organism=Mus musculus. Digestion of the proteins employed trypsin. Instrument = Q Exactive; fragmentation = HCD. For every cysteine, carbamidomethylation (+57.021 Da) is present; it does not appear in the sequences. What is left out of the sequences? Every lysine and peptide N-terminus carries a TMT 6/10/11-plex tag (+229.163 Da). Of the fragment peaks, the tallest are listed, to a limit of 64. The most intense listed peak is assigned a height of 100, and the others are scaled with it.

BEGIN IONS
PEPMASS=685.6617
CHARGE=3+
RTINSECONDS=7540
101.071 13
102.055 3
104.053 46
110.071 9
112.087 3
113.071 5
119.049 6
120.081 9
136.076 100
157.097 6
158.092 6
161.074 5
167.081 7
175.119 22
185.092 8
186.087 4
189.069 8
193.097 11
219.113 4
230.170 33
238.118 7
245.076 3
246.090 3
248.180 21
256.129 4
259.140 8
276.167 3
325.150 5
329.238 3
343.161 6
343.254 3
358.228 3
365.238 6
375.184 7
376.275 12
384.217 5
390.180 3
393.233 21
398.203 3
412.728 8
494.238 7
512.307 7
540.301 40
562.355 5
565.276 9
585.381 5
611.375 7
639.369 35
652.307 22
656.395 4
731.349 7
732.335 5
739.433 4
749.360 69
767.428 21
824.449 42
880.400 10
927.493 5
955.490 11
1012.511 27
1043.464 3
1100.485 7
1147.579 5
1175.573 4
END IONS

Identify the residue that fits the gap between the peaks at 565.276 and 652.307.
Gap: 87.031 | Match: serine (S) | Residue mass: 87.032

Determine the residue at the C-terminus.
Arginine [R].

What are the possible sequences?
YFVQGMGYMPSASMTR
Confidence: 0.99

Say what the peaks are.
- 101.071: Q immonium
- 104.053: M immonium
- 112.087: R-NH3 immonium
- 120.081: F immonium
- 136.076: Y immonium
- 157.097: internal PS-CO
- 158.092: y1-NH3+
- 161.074: internal GM-CO
- 167.081: internal PS-H2O
- 175.119: y1+
- 185.092: internal PS
- 186.087: internal QG
- 189.069: internal GM
- 230.170: tag ion
- 238.118: internal PSA-H2O
- 246.090: internal GMG
- 256.129: internal PSA
- 259.140: y2-NH3+
- 276.167: y2+
- 343.161: internal PSAS
- 365.238: a1+
- 375.184: y7++
- 390.180: y3-NH3+
- 393.233: b1+
- 494.238: y4+
- 512.307: a2+
- 540.301: b2+
- 565.276: y5+
- 611.375: a3+
- 639.369: b3+
- 652.307: y6+
- 731.349: y7-H2O+
- 732.335: y7-NH3+
- 739.433: a4+
- 749.360: y7+
- 767.428: b4+
- 824.449: b5+
- 880.400: y8+
- 927.493: a6+
- 955.490: b6+
- 1012.511: b7+
- 1043.464: y9+
- 1100.485: y10+
- 1147.579: a8+
- 1175.573: b8+

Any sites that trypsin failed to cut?
No missed sites.